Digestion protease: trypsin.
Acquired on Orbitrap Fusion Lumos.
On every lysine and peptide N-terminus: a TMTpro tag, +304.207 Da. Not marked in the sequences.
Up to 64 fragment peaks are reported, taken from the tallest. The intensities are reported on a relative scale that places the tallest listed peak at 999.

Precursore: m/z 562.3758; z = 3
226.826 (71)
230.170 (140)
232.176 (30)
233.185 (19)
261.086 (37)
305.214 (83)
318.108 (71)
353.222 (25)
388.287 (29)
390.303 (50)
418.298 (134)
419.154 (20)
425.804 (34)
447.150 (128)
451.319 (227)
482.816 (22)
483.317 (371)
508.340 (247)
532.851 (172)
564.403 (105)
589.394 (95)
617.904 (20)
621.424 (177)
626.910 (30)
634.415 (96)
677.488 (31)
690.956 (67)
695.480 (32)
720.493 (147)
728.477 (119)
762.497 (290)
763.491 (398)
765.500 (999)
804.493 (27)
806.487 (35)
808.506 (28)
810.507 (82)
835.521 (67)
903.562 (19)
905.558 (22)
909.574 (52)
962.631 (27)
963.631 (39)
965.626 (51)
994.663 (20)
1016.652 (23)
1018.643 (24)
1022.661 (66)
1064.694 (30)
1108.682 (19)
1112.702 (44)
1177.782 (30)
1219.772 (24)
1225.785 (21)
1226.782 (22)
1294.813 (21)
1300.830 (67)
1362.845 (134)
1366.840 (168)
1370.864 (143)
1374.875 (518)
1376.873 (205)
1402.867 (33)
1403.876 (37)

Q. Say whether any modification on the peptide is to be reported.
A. Negative.

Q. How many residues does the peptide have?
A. Length: 7 residues.

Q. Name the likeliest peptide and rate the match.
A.
  IKDVIGK (highly likely, 95%)

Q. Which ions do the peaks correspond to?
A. [(483.317, "b(3)++"), (508.340, "y(2)"), (451.319, "y(1)"), (621.424, "y(3)"), (532.851, "b(4)++"), (720.493, "y(4)"), (418.298, "b(1)"), (634.415, "y(6)++"), (589.394, "b(5)++"), (305.214, "intact tag"), (835.521, "y(5)"), (965.626, "b(3)"), (390.303, "a(1)"), (425.804, "b(2)++"), (1177.782, "b(5)"), (1064.694, "b(4)"), (617.904, "b(6)++")]